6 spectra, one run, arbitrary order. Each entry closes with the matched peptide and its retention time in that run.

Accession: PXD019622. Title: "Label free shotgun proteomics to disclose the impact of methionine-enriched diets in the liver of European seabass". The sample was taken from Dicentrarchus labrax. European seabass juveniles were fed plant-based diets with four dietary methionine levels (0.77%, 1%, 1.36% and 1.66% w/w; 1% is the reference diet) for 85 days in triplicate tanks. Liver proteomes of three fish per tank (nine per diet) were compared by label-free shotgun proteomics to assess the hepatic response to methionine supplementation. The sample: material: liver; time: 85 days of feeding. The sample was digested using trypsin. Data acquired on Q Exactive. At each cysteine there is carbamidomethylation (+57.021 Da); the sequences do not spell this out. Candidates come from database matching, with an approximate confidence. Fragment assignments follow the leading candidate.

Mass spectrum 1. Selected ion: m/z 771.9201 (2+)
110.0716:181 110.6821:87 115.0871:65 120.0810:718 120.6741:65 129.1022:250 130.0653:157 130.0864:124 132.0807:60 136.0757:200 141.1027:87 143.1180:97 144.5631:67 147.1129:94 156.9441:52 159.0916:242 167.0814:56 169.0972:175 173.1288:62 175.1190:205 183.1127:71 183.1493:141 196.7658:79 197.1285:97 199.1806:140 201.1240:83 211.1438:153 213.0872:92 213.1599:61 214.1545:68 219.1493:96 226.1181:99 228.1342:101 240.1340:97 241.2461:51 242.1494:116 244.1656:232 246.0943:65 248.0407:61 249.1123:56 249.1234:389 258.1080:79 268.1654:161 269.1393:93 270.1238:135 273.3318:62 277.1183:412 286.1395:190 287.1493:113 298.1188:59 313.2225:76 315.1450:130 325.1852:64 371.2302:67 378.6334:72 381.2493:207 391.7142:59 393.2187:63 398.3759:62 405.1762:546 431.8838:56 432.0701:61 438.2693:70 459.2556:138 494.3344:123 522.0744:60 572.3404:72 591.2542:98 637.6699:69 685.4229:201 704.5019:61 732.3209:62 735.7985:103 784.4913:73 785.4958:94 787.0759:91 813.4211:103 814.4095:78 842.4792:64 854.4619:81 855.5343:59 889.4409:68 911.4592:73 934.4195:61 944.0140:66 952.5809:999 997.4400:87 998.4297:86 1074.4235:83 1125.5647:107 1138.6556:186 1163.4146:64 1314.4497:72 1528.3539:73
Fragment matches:
120.0810 Imm-F
129.1022 y1-H2O
130.0864 y1-NH3
147.1129 y1
159.0916 Imm-W
244.1656 y2
249.1234 a2
268.1654 PAV internal
277.1183 b2
381.2493 PAVL internal
405.1762 b3
459.2556 y4
494.3344 PAVLI internal
572.3404 y5
591.2542 b4
685.4229 y6
784.4913 y7
855.5343 y8
952.5809 y9
1138.6556 y10
Putative IDs:
- FEQWPAVLITNPK - confident
Retention time: 113.2 min

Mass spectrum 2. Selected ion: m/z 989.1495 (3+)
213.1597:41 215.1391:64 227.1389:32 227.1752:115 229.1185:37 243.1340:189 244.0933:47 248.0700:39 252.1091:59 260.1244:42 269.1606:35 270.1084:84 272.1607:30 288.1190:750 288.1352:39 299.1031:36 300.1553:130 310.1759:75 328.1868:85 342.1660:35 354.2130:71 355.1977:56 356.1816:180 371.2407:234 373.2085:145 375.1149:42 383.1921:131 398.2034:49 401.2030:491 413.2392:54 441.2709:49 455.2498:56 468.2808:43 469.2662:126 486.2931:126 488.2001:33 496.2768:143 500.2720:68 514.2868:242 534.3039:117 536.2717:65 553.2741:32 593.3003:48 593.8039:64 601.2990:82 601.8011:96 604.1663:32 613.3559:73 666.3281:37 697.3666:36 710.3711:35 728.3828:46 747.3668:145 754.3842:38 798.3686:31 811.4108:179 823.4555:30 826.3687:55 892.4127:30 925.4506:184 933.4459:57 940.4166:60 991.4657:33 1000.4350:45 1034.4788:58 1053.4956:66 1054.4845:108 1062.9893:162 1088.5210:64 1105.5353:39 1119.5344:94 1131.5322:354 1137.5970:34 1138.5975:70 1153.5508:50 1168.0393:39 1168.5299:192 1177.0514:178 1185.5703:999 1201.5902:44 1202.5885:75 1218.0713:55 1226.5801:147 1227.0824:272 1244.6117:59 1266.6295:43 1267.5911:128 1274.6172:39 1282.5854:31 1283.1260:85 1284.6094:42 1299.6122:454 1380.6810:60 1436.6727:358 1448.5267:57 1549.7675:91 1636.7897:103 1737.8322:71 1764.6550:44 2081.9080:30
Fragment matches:
213.1597 LV internal
215.1391 EL-CO internal
227.1752 LL internal
229.1185 DL internal
243.1340 EL internal
244.0933 DQ internal
252.1091 HN internal
260.1244 a3
270.1084 b3-H2O
288.1190 b3
300.1553 GEL internal
328.1868 LVD internal
354.2130 y3-NH3
371.2407 y3
373.2085 a4
383.1921 b4-H2O
401.2030 b4
413.2392 GELL internal
441.2709 LLVD internal
486.2931 a5
496.2768 b5-H2O
514.2868 b5
534.3039 y4
613.3559 b6
697.3666 y5
710.3711 b7-H2O
728.3828 b7
754.3842 y6
811.4108 y7
823.4555 b8-H2O
925.4506 y8
933.4459 y16^2+
1034.4788 y18^2+
1054.4845 y19-NH3^2+
1062.9893 y19^2+
1088.5210 y9
1119.5344 y20^2+
1168.0393 y21-H2O^2+
1177.0514 y21^2+
1185.5703 y10
1218.0713 y22-NH3^2+
1226.5801 y22^2+
1227.0824 y22^2+ isotope
1274.6172 y23-NH3^2+
1282.5854 y11-NH3
1283.1260 y23^2+
1299.6122 y11
1436.6727 y12
1549.7675 y13
1636.7897 y14
1737.8322 y15
Putative IDs:
- TGELLVDLGSDQTSLHNPYNGGYYPVR - confident
Retention time: 112.1 min

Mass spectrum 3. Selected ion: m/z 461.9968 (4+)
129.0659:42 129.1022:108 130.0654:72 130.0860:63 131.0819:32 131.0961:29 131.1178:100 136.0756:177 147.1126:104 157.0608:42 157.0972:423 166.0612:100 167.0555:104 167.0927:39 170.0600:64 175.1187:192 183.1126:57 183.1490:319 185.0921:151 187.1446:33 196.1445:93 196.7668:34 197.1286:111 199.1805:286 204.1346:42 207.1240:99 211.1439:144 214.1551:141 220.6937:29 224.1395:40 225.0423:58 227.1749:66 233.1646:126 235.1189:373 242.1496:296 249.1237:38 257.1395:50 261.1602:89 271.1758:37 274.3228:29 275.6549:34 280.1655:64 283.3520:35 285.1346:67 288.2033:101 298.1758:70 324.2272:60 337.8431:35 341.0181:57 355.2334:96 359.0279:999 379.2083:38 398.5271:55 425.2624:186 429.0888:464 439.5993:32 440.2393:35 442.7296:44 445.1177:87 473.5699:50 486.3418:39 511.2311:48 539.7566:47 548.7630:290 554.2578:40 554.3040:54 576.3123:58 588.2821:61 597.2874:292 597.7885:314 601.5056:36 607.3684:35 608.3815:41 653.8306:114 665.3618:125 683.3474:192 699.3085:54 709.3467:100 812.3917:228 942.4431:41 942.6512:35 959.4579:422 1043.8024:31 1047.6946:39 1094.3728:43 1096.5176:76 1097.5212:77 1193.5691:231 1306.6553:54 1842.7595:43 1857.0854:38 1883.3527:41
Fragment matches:
157.0972 a2
175.1187 y1
185.0921 b2
271.1758 y2-NH3
280.1655 b3-H2O
288.2033 y2
298.1758 b3
324.2272 PLL internal
355.2334 LLQ internal
398.5271 y9^3+
425.2624 y3
440.2393 y14^4+
511.2311 PHFE internal
539.7566 y8-H2O^2+
548.7630 y8^2+
554.3040 y4
588.2821 y9-H2O^2+
597.2874 y9^2+
597.7885 y9^2+ isotope
653.8306 y10^2+
683.3474 y5
709.3467 y11-NH3^2+
812.3917 y6
959.4579 y7
1096.5176 y8
1097.5212 y8 isotope
1193.5691 y9
1306.6553 y10
Putative IDs:
- SPLLQLPHFEEEHLR - confident
Retention time: 87.4 min

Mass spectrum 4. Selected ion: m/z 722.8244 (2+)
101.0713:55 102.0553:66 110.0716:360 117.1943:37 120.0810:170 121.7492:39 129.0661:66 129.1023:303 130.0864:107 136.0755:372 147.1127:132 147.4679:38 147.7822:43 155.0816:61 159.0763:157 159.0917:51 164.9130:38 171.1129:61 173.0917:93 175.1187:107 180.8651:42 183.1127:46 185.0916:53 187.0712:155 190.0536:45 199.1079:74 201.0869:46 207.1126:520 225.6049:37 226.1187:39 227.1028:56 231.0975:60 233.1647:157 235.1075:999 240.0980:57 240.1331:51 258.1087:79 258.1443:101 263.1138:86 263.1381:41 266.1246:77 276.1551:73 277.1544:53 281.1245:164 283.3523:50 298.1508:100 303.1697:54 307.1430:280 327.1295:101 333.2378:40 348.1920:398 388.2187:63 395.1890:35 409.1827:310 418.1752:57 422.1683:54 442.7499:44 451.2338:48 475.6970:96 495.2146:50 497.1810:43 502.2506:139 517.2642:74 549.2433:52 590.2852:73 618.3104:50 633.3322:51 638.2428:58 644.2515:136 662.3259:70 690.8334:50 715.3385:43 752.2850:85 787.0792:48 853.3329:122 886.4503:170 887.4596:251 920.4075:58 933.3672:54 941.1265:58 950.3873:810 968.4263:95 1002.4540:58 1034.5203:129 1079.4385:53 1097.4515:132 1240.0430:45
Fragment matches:
102.0553 Imm-E
120.0810 Imm-F
129.1023 y1-H2O
130.0864 y1-NH3
136.0755 Imm-Y
147.1127 y1
171.1129 PT-CO internal
199.1079 PT internal
207.1126 a2
235.1075 b2
277.1544 YL internal
307.1430 y2
348.1920 b3
422.1683 y3
475.6970 y8^2+
638.2428 y5
644.2515 PTNSED internal
752.2850 y6
853.3329 y7
933.3672 y8-NH3
950.3873 y8
1079.4385 y9-H2O
1097.4515 y9
Putative IDs:
- AYLFPTNSEDCK - confident
Retention time: 64.7 min

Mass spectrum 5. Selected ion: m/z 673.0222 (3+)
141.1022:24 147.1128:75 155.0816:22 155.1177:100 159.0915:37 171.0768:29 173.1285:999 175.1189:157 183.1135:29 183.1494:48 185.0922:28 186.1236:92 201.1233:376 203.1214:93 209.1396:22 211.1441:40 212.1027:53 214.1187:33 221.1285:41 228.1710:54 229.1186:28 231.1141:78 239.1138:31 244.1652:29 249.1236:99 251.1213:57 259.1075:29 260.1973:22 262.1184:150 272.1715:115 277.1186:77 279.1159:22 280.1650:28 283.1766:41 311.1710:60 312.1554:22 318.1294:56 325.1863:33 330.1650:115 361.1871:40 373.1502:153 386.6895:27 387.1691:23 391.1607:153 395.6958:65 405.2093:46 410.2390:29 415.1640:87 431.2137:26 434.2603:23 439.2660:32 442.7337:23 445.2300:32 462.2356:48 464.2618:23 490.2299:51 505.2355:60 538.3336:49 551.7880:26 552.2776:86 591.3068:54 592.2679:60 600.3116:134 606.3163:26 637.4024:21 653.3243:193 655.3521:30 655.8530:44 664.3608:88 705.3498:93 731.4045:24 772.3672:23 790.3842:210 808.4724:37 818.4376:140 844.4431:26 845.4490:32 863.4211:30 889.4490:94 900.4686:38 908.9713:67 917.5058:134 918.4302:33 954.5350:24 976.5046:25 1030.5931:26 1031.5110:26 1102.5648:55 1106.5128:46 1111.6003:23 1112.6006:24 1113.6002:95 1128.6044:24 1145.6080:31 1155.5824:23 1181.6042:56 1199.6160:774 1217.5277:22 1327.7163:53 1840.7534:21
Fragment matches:
155.0816 PG internal
173.1285 a2
175.1189 y1
183.1135 b2-H2O
186.1236 NV-CO internal
201.1233 b2
212.1027 PGG internal
214.1187 NV internal
221.1285 TF-CO internal
228.1710 VK internal
229.1186 VE internal
231.1141 TF-H2O internal
239.1138 HT internal
249.1236 TF internal
259.1075 EF-H2O internal
262.1184 FN internal
277.1186 EF internal
283.1766 KPG internal
311.1710 PGGV internal
312.1554 b3-H2O
330.1650 b3
361.1871 FNV internal
373.1502 EFN-H2O internal
386.6895 y6-H2O^2+
391.1607 EFN internal
395.6958 y6^2+
405.2093 y3
410.2390 PGGVV internal
439.2660 NVKP internal
445.2300 y7^2+
490.2299 VEFN internal
551.7880 y10^2+
552.2776 y4
591.3068 y11-H2O^2+
600.3116 y11^2+
606.3163 y16^3+
653.3243 y5
655.3521 y12-H2O^2+
655.8530 y12-H2O^2+ isotope
664.3608 y12^2+
772.3672 y6-H2O
790.3842 y6
818.4376 b7
844.4431 y15^2+
889.4490 y7
908.9713 y16^2+
1102.5648 y10
1128.6044 b11
1181.6042 y11-H2O
1199.6160 y11
1327.7163 y12
Putative IDs:
- TVEFNVKPGGVVHTFTER - confident
Retention time: 69.0 min

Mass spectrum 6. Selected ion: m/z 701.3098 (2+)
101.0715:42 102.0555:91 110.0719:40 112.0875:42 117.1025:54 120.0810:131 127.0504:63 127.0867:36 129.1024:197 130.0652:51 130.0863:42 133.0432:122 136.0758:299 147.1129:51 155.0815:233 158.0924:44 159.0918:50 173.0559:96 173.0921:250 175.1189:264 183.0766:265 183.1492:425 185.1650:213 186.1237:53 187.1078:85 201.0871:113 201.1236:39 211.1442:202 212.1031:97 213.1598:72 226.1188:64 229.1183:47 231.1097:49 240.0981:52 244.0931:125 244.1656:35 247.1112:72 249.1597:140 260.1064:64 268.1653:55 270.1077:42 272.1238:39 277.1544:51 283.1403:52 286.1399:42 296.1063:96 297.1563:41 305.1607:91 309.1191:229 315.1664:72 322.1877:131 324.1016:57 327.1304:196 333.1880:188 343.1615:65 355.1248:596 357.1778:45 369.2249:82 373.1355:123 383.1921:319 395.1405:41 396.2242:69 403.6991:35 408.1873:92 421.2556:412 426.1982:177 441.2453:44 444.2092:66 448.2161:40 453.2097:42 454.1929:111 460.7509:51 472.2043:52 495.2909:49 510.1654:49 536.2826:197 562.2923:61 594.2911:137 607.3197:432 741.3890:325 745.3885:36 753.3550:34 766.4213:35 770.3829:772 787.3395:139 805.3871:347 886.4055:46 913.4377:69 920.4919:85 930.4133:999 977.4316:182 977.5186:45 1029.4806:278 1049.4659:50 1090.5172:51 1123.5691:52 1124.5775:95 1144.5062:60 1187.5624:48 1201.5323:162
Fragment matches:
102.0555 a1
112.0875 Imm-R-NH3
120.0810 Imm-F
133.0432 Imm-C(cam)
136.0758 Imm-Y
158.0924 y1-NH3
173.0559 GD internal
173.0921 a2
175.1189 y1
183.0766 b2-H2O
201.0871 b2
240.0981 b3-H2O
244.0931 AGD internal
260.1064 VC internal
272.1238 GDV internal
286.1399 ADV internal
296.1063 CY-CO internal
305.1607 y2-NH3
322.1877 y2
324.1016 CY internal
343.1615 AGDV internal
355.1248 b4-H2O
373.1355 b4
395.1405 CYA internal
421.2556 y3
444.2092 a5
454.1929 b5-H2O
472.2043 b5
510.1654 CYAD internal
536.2826 y4
607.3197 y5
753.3550 y6-NH3
770.3829 y6
930.4133 y7
1029.4806 y8
1144.5062 y9
1201.5323 y10
Putative IDs:
- EAGDVCYADVFR - confident
Retention time: 86.4 min